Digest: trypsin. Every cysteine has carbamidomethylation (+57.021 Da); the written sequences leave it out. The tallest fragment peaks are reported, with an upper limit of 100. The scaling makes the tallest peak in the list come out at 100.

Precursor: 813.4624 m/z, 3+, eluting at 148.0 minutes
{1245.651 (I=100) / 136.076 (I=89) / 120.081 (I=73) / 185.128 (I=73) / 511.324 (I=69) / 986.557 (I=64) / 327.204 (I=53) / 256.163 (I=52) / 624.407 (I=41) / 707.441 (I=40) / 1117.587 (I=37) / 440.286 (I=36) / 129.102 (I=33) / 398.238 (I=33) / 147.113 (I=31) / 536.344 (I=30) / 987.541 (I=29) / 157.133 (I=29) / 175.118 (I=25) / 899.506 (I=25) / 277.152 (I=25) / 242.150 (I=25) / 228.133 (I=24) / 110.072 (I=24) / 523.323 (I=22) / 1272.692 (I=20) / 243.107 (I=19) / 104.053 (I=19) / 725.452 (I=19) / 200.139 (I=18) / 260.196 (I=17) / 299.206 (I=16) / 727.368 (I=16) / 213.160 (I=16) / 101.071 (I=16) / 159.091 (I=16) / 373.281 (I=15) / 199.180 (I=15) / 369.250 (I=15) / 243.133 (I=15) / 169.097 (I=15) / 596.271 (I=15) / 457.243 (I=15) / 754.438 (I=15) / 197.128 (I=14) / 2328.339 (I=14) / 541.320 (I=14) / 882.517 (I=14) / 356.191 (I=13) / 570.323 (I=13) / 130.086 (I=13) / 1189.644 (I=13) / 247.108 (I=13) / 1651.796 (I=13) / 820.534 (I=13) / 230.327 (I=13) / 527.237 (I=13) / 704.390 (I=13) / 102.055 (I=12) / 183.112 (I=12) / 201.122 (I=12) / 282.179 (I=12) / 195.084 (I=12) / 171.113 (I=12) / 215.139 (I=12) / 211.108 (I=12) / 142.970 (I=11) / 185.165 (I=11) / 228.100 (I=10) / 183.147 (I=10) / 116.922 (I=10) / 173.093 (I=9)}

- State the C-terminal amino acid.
  K, that is, lysine.

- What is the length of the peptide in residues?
  23 residues long.

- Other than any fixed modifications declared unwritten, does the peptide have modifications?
  No, there is none to report.

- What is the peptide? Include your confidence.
    LAAALAITLQNIGAMSSYLYIIK, very strong

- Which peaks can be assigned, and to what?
  147.113: y(1); 260.196: y(2); 373.281: y(3); 536.344: y(4); 899.506: y(7); 986.557: y(8); 1117.587: y(9); 1245.651: y(11); 185.128: b(2); 256.163: b(3); 327.204: b(4); 440.286: b(5); 511.324: b(6); 624.407: b(7); 725.452: b(8); 129.102: y(1)-H2O; 130.086: y(1)-NH3; 398.238: y(6)-NH3²⁺; 707.441: b(8)-H2O; 820.534: b(9)-H2O; 157.133: a(2); 299.206: a(4); 171.113: int. IG; 197.128: int. IT-H2O; 200.139: int. NI-CO; 215.139: int. IT; 228.133: int. NI; 242.150: int. LQ; 243.107: int. QN; 277.152: int. YL; 356.191: int. LQN; 369.250: int. ALAI; 457.243: int. TLQN; 101.071: imm. Q; 104.053: imm. M; 136.076: imm. Y

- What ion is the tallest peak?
  m/z 1245.651 represents y(11), namely the last 11 residues (GAMSSYLYIIK), charge 1+.

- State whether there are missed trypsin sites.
  No, none.

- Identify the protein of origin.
  Sodium-coupled neutral amino acid transporter 3 (Slc38a3, Q9DCP2), residues 142 to 164.

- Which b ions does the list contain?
  b2, b3, b4, b5, b6, b7 and b8.